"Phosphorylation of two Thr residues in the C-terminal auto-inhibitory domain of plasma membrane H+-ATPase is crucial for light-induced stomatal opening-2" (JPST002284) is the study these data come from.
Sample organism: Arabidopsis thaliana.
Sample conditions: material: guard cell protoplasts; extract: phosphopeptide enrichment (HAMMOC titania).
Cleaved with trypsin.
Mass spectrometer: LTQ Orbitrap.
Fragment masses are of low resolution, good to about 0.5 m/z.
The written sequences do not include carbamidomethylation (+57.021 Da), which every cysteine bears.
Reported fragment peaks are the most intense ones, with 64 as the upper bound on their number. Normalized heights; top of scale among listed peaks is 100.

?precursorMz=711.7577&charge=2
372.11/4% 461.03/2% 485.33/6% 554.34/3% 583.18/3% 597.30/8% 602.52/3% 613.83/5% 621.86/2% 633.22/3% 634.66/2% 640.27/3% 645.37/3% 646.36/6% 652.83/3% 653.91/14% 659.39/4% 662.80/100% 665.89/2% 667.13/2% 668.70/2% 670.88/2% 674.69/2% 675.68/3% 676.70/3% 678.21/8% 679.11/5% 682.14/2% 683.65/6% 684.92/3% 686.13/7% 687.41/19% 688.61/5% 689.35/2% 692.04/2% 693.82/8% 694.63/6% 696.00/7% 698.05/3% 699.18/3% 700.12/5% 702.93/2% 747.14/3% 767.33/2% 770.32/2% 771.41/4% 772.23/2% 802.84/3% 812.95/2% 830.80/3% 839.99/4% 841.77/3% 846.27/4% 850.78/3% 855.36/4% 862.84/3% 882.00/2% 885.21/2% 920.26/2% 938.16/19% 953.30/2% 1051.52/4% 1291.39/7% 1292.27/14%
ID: LEEIS(+79.97)DGES(+79.97)GNI (0.99)
Mods: phosphorylation on S5 and phosphorylation on S9 | Precursor error: +0.6 ppm | Bond coverage: 3 of 11 | Species: Arabidopsis thaliana
Peaks accounted for:
485.33: b4
554.34: b5-H3PO4
662.80: precursor-H3PO4^2+
767.33: b6
771.41: y7
772.23: y7 M+1
855.36: b8-H3PO4
920.26: y8-H2O
938.16: y8
1292.27: y11-NH3